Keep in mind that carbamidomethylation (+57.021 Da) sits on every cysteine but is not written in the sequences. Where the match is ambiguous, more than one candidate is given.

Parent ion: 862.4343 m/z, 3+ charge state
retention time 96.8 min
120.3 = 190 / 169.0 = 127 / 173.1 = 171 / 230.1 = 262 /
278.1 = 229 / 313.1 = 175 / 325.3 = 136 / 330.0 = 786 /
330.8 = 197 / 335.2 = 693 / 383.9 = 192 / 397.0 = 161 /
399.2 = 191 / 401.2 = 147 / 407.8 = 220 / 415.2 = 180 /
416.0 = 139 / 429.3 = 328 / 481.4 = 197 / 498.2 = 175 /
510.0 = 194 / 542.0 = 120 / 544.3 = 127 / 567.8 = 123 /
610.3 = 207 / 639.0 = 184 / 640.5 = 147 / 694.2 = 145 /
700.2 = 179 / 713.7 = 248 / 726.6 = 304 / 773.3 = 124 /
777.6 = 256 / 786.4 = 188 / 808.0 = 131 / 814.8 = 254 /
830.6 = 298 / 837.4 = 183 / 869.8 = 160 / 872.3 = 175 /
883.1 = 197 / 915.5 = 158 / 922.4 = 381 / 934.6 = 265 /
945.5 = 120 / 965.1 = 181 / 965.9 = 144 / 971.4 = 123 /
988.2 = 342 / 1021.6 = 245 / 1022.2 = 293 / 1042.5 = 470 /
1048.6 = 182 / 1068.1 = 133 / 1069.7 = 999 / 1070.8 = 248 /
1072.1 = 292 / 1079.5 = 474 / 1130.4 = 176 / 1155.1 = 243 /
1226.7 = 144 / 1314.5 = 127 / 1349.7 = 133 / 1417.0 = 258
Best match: [Carbamyl]-GNDVDIVFEHPGEATFPVSTLVAK
Posterior probability: 0.35
Annotated peaks: 120.3 is immonium F, 330.0 is b3, 407.8 is y8^2+, 429.3 is b4, 481.4 is y9^2+, 544.3 is b5, 726.6 is b13^2+, 777.6 is y15^2+, 814.8 is y8, 915.5 is y17^2+, 965.1 is y18^2+, 1021.6 is y19^2+, 1069.7 is b20-H2O^2+, 1079.5 is y20^2+, 1417.0 is y14

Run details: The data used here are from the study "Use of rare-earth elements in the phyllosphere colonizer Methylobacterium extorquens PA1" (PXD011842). Organism(s): Methylorubrum extorquens PA1. Conditions of this sample: strain: PA1; material: bacterial cells. The digest was prepared with trypsin. Instrument: Orbitrap Fusion, HCD. Fragments were measured at unit resolution, so match them within 0.5 m/z.